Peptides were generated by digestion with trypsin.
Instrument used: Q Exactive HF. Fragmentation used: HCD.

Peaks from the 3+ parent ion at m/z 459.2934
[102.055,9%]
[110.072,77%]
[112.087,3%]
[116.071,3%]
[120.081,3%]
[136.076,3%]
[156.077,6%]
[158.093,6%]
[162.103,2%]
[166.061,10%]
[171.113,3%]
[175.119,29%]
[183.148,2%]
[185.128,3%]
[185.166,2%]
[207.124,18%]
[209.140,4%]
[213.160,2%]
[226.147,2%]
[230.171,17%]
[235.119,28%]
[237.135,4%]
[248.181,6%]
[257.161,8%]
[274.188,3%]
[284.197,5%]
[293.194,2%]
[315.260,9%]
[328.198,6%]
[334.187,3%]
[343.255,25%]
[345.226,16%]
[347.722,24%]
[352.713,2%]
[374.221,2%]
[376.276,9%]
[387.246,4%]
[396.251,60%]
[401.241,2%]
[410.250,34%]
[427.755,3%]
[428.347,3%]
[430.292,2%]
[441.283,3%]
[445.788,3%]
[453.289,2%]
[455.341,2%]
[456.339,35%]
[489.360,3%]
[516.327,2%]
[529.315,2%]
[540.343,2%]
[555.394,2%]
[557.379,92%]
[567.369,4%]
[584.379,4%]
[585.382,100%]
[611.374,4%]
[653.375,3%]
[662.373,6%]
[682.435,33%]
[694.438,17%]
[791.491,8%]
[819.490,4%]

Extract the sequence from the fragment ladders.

The precursor m/z of 459.2934 at charge 3+ translates to a neutral mass of 1374.858 Da.

Reading from the C-terminal end, the y series starts at water plus a proton (19.018):
y1 175.119: +156.101 = R
y2 274.188: +99.069 = V
y3 345.226: +71.038 = A
y5 557.379: +212.153 = a gap that could be L/I + V
y6 694.438: +137.059 = H
y7 791.491: +97.053 = P
Difference between MH+ and the last y ion: 584.37 = a stretch that the mass alone does not identify

b fragments, read from the N-terminus, starting with one proton (1.007):
b1 343.255: +342.248 = L/I with the terminal +229.16
b2 456.339: +113.084 = L/I
b3 585.382: +129.043 = E
b4 682.435: +97.053 = P
b5 819.490: +137.055 = H

Reading, N- to C-terminus: [TMT6plex]-LLEPH<gap 212.153>AVR (unresolved stretches are given as masses). I and L are not distinguished.

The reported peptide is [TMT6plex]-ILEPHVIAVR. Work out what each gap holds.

VI accounts for the 212.153 gap (calc. 212.152).
Peptide mass: 1374.855 Da (calculated).

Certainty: confident
Peak labels: 102.055 (immonium E), 110.072 (immonium H), 112.087 (immonium R-NH3), 158.093 (y1-NH3), 171.113 (int. AV), 175.119 (y1), 185.128 (int. IA), 185.166 (int. VI-CO), 207.124 (int. PH-CO), 209.140 (int. HV-CO), 213.160 (int. VI), 230.171 (tag ion), 235.119 (int. PH), 237.135 (int. HV), 257.161 (y2-NH3), 274.188 (y2), 284.197 (int. VIA), 315.260 (a1), 328.198 (y3-NH3), 334.187 (int. PHV), 343.255 (b1), 345.226 (y3), 347.722 (y6 2+), 396.251 (y7 2+), 401.241 (b5-H2O 2+), 410.250 (b5 2+), 428.347 (a2), 441.283 (y4-NH3), 453.289 (precursor-H2O 3+), 456.339 (b2), 516.327 (b7 2+), 557.379 (y5), 567.369 (b3-H2O), 585.382 (b3), 682.435 (b4), 694.438 (y6), 791.491 (y7), 819.490 (b5)